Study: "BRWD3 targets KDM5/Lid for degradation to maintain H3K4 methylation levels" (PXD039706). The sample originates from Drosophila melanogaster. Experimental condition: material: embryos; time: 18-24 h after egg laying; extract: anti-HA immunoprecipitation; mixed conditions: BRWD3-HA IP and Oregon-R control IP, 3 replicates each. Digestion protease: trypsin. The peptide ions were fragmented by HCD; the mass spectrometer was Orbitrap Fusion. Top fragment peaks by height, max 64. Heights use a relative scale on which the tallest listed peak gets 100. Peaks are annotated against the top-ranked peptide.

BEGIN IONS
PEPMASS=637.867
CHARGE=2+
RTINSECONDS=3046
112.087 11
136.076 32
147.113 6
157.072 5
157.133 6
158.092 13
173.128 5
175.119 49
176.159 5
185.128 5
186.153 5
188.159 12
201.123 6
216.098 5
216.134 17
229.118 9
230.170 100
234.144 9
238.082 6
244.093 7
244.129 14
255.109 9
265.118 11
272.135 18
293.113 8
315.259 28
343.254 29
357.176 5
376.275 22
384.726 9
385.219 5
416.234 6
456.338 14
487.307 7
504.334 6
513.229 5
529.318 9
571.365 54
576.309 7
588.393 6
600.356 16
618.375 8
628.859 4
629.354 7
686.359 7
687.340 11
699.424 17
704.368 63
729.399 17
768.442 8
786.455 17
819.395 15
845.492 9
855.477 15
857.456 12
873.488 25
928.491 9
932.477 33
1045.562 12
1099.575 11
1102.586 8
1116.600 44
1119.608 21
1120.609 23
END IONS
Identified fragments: 112.087 Imm-R-NH3 | 158.092 y1-NH3 | 173.128 internal-SI-CO | 175.119 y1 | 201.123 internal-SI | 216.098 internal-QS | 229.118 internal-LD | 230.170 tag ion | 244.093 internal-DQ | 272.135 y2-NH3 | 315.259 a1 | 343.254 b1 | 357.176 internal-LDQ | 385.219 y3-NH3 | 456.338 b2 | 571.365 b3 | 576.309 y5 | 628.859 precursor-H2O 2+ | 629.354 precursor-NH3 2+ | 686.359 y6-H2O | 687.340 y6-NH3 | 699.424 b4 | 704.368 y6 | 768.442 b5-H2O | 786.455 b5 | 819.395 y7 | 845.492 a6 | 855.477 b6-H2O | 873.488 b6 | 932.477 y8
Hits:
  (+229.16)-ILDQSSINR, 99%
PTMs: a TMT 6/10/11-plex tag on the N-terminus
Elemental formula: C51[13C]4H96N15[15N]O18
Theoretical neutral mass: 1273.7193 Da
Share of listed intensity explained: 60%
Source protein: DnaJ homolog shv (shv, Q9VPQ2)
Position in protein: 341-349